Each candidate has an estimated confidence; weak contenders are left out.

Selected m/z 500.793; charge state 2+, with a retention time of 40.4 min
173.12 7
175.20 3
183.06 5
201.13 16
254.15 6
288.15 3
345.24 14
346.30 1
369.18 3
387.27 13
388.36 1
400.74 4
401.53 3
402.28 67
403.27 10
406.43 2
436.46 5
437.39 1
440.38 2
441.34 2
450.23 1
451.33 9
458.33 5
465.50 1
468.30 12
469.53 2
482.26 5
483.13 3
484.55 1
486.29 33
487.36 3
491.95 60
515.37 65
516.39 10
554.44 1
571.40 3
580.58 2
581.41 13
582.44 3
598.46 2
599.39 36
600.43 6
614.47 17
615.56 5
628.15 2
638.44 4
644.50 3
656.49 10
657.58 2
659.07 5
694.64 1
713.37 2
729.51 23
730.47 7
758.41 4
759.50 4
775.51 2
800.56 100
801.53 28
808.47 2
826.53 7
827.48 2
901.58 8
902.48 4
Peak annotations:
- 175.20: y1
- 288.15: y2
- 345.24: y3
- 402.28: y4
- 515.37: y5
- 614.47: y6
- 729.51: y7
- 800.56: y8
- 901.58: y9
- 451.33: y9²⁺
- 201.13: b2
- 387.27: b4
- 486.29: b5
- 599.39: b6
- 656.49: b7
- 713.37: b8
- 826.53: b9
- 254.15: b3-H2O
- 369.18: b4-H2O
- 468.30: b5-H2O
- 581.41: b6-H2O
- 638.44: b7-H2O
- 173.12: a2
- 458.33: a5
- 571.40: a6
- 491.95: p-H2O²⁺
- 388.36: b4+i
- 403.27: y4+i
- 487.36: b5+i
- 516.39: y5+i
- 582.44: b6-H2O+i
- 600.43: b6+i
- 615.56: y6+i
- 657.58: b7+i
- 730.47: y7+i
- 801.53: y8+i
- 827.48: b9+i
- 902.48: y9+i
Rank 1: VTADVLGGIR [99%]
Formula: C43H77N13O14
Matched intensity: 90%
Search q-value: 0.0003
Measured neutral mass: 999.571 Da
Order not shown by the fragments: none

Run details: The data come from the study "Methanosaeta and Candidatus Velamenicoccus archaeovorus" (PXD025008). The proteins had been digested by trypsin. Acquired on LTQ Orbitrap Velos with CID. Low-resolution MS/MS; allow 0.5 m/z on fragment masses.